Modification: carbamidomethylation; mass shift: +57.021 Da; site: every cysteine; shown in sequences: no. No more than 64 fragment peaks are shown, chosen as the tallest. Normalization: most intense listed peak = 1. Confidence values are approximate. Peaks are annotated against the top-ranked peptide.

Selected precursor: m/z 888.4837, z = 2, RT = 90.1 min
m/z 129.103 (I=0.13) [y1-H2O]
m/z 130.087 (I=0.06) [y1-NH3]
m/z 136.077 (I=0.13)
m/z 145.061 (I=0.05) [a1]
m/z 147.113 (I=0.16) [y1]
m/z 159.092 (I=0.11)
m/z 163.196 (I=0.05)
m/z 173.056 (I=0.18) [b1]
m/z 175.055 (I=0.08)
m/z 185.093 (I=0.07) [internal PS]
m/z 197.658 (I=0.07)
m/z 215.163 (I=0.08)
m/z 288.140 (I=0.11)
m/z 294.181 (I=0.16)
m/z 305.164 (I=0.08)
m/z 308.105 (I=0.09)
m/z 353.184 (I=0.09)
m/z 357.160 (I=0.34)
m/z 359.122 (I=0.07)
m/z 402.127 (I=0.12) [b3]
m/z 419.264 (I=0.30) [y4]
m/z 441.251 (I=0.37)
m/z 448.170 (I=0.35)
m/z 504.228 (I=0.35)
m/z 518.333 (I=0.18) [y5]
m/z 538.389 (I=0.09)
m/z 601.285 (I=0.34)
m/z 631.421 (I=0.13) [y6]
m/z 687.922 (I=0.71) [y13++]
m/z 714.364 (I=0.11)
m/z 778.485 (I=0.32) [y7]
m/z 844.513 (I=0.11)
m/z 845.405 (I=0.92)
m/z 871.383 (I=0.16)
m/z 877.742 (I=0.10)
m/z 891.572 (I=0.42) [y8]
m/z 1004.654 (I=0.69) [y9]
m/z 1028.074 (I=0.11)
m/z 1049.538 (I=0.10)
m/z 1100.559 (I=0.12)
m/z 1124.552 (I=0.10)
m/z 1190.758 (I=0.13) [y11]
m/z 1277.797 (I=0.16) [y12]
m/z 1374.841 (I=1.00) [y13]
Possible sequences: {"[Carbamyl]-ENDPSSVLLFLVGSKK": "firm, 99%"}
Mods: carbamylation on the N-terminus | Molecular formula: C79H130N20O26 | Intensity explained: 50% | Source protein: Ras-related protein Rab-34 (RAB34, Q9BZG1) | Measured neutral mass: 1774.953 Da | Order taken from the database: N2-D3, S6-V7, G13-K15

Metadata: The sample is from Homo sapiens. Experimental condition: strain: U2OS; treatment: untreated; time: 0 h; extract: His10-SUMO-2 conjugate purification (denaturing). The digest was prepared with trypsin. Fragmentation = HCD.